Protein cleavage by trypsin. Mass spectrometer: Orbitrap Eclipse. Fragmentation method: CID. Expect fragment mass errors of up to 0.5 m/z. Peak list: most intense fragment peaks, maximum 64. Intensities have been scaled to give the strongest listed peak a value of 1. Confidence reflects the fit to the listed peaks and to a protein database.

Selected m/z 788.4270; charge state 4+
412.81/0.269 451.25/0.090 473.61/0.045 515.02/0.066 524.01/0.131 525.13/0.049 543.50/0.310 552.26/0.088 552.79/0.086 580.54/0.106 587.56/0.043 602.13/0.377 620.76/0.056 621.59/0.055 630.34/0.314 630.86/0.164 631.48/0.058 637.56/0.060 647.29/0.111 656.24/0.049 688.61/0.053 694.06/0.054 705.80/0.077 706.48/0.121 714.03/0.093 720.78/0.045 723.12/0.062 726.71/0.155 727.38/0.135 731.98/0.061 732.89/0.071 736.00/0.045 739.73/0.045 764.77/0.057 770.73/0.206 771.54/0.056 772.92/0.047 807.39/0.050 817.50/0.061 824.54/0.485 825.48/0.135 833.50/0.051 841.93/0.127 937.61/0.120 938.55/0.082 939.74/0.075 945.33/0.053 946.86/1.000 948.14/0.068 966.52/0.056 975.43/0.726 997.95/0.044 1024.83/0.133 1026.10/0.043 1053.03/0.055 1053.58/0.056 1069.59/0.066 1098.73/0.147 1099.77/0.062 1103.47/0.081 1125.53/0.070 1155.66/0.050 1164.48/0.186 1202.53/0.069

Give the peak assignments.
451.25 (y(1)+ +K(+304.21)) | 580.54 (y(2)+ +E) | 727.38 (y(3)+ +F) | 824.54 (y(4)+ +P) | 412.81 (y(4)++) | 841.93 (y(12)++) | 946.86 (y(14)++ +PL) | 975.43 (y(15)++ +G) | 1024.83 (y(16)++ +V) | 1053.03 (y(17)++ +G) | 817.50 (b(4)+) | 945.33 (b(5)+ +Q) | 524.01 (b(6)++ +T) | 1103.47 (b(7)+ +G) | 552.26 (b(7)++) | 1202.53 (b(8)+ +V) | 602.13 (b(8)++) | 630.34 (b(9)++ +G) | 1098.73 (b(18)++) | 1164.48 (b(19)++ +M) | 937.61 (y(5)-H2O+ or y(14)-H2O++) | 825.48 (y(4)+ isotope)

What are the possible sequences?
(+304.21)-GYYEQTGVGPLPVVLFNGMPFEK(+304.21), 99%

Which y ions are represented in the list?
y1, y2, y3, y4, y12, y14, y15, y16 and y17.